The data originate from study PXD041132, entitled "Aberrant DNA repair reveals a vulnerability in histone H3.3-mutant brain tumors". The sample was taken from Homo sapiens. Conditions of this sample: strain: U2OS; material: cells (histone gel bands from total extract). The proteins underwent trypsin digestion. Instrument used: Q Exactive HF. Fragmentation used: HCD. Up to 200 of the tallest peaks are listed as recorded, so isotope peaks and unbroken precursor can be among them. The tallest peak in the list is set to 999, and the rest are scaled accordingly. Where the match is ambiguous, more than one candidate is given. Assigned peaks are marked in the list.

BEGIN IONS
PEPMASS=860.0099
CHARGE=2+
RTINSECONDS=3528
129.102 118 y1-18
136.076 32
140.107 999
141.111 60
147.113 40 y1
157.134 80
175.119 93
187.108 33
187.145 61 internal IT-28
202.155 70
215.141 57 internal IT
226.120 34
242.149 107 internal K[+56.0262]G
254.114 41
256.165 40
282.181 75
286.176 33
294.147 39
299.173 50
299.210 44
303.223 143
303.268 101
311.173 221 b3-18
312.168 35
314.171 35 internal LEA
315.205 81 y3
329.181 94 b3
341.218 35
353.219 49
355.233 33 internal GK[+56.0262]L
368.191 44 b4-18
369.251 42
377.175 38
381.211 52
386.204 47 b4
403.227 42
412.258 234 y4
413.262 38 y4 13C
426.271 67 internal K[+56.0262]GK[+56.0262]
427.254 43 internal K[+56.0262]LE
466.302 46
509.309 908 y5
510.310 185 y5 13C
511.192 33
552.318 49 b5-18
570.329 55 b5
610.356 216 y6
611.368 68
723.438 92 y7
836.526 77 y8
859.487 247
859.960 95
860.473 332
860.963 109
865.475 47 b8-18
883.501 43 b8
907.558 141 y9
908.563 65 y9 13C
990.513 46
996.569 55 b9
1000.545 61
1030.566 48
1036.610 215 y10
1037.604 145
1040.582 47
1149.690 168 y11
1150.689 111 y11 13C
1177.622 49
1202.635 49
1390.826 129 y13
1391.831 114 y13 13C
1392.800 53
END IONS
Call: GSK[+56.0262]GK[+56.0262]LEAIITPPPAK - strong
Molecular formula: C79H135N19O23
Intensity explained: 52%
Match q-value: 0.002
From protein: Core histone macro-H2A.1 (MACROH2A1, O75367)
Residues: 119-134
Order not shown by the fragments: G1-K3, P14-A15